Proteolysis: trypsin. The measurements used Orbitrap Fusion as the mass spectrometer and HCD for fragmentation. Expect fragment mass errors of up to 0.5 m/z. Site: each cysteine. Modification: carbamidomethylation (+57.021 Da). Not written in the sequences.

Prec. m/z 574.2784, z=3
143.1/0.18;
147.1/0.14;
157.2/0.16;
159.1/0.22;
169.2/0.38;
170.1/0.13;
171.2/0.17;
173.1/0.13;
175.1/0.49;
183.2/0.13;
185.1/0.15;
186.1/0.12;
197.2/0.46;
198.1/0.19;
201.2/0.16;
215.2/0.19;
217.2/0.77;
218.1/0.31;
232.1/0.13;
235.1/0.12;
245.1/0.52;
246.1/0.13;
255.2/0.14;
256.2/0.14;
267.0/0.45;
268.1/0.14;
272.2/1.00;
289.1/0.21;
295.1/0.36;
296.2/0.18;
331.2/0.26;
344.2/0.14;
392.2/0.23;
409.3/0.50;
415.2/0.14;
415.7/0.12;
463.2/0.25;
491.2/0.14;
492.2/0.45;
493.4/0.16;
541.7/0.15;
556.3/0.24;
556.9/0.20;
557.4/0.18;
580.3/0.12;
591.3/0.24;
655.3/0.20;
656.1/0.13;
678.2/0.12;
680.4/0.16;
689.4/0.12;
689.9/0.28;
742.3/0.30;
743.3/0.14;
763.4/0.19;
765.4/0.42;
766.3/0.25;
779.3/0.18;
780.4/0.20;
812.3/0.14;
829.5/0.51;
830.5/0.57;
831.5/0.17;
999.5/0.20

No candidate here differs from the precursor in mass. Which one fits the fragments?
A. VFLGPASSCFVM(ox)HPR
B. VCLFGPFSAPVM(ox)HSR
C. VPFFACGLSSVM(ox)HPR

(C)
Matched b and y ions by option: 5 for A, 2 for B and 15 for C.

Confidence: very high, 99%
What each peak is:
a2: 169.2
y1: 175.1
b2: 197.2
y2-NH3: 255.2
y2: 272.2
b3: 344.2
y3-NH3: 392.2
y3: 409.3
y7++: 415.2
y4: 556.3
y10++: 580.3
y5: 655.3
y12++: 689.4
y6: 742.3
y6 13C: 743.3
b7: 779.3
y7: 829.5
y9: 999.5